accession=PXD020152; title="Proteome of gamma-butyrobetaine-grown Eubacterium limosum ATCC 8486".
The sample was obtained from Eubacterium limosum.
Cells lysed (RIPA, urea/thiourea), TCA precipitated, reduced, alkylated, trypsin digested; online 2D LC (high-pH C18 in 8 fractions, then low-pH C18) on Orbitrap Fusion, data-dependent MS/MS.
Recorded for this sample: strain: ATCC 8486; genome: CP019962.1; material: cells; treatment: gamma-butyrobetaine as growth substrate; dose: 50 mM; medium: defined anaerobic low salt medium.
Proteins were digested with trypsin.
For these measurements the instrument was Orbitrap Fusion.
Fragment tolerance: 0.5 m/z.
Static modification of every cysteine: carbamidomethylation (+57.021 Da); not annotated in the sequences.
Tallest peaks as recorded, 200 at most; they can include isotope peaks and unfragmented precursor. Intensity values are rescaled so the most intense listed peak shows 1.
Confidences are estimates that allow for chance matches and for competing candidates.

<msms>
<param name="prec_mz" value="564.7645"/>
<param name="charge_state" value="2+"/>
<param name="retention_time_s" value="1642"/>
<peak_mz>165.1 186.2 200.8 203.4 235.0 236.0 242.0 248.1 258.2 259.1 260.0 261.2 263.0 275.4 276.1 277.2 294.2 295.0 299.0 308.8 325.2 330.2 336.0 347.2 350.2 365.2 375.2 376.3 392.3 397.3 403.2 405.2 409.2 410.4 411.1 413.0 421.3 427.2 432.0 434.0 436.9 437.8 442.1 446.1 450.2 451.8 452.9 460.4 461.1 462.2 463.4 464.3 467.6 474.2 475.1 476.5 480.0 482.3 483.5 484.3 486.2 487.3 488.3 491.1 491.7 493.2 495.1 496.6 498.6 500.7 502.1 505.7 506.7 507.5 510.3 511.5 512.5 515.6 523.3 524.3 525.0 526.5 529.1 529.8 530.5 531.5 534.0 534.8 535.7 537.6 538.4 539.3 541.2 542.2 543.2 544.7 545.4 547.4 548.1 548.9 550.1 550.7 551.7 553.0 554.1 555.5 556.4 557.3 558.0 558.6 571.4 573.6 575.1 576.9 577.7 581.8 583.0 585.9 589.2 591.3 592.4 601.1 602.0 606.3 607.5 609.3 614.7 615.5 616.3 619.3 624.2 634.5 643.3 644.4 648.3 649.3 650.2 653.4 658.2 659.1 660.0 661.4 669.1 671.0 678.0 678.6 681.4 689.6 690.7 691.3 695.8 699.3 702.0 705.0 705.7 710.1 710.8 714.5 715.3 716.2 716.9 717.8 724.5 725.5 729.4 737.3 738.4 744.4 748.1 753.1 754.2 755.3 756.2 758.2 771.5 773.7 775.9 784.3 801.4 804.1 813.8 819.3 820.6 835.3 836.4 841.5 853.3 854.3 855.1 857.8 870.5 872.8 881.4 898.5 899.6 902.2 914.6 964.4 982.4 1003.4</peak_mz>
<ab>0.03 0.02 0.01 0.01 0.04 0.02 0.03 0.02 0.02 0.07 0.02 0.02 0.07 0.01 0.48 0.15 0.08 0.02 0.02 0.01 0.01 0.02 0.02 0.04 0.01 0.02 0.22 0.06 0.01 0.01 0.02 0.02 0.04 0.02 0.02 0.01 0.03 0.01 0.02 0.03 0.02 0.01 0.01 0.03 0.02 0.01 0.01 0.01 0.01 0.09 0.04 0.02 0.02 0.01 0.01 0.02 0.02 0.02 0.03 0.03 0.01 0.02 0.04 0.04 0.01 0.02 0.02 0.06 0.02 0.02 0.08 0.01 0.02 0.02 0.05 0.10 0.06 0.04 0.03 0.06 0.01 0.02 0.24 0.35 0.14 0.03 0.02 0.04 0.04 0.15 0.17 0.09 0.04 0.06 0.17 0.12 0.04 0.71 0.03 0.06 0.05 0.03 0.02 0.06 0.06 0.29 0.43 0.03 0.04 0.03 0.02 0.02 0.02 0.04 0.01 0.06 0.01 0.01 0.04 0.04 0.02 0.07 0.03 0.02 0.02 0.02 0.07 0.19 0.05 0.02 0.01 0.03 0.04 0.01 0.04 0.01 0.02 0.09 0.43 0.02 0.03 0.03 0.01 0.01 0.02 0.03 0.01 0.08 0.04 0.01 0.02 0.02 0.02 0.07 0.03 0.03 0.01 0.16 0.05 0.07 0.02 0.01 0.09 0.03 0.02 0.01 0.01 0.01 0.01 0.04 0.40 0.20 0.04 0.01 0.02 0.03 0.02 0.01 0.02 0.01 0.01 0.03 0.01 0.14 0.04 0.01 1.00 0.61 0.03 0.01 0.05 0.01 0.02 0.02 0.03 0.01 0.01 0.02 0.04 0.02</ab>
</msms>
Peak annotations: 294.2 y2 | 409.2 y3 | 538.4 y4 | 653.4 y5 | 754.2 y6 | 853.3 y7 | 276.1 b2 | 375.2 b3 | 591.3 b5 | 835.3 b7 | 982.4 b8 | 258.2 b2-H2O | 259.1 b2-NH3 | 248.1 a2 | 347.2 a3 | 376.3 b3 isotope | 755.3 y6 isotope | 854.3 y7 isotope
Possible sequences:
  FQVTDEDFK (almost certain, 99%)
Molecular formula: C51H73N11O18; Monoisotopic mass: 1127.5135 Da; Share of listed intensity explained: 31%; Bond coverage: 7 of 8; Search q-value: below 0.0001; Protein's organism: Eubacterium limosum; Measured neutral mass: 1127.514 Da; Order taken from the database: F1-Q2